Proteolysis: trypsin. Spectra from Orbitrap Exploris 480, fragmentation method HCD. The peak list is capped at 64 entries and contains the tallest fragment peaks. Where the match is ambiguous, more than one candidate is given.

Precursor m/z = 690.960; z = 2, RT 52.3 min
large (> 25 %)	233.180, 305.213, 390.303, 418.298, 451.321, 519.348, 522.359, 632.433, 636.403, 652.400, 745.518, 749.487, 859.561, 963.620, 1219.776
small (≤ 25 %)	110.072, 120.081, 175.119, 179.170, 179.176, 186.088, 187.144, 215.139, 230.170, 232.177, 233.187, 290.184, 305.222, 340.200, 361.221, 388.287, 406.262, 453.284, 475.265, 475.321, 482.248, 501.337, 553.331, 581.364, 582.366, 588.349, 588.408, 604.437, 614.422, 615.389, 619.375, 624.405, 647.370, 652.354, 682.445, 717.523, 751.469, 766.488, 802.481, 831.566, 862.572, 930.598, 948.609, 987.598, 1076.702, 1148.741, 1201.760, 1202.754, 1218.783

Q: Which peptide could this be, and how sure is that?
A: [+304.2071]-LTLLNAK[+304.2071], 99%

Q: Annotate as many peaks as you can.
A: y1 (451.321), y2 (522.359), y3 (636.403), y4 (749.487), y5 (862.572), y6 (963.620), b1 (418.298), b2 (519.348), b3 (632.433), b4 (745.518), b5 (859.561), b6 (930.598), y3-NH3 (619.375), b2-H2O (501.337), b3-H2O (614.422), a1 (390.303), a3 (604.437), a4 (717.523), a5 (831.566), parent-NH3 2+ (682.445), NA internal (186.088), TL-CO internal (187.144), TL internal (215.139), whole tag (305.213)

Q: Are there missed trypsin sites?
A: Zero.

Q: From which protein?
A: Mimecan (Ogn, Q62000), residues 189 to 195.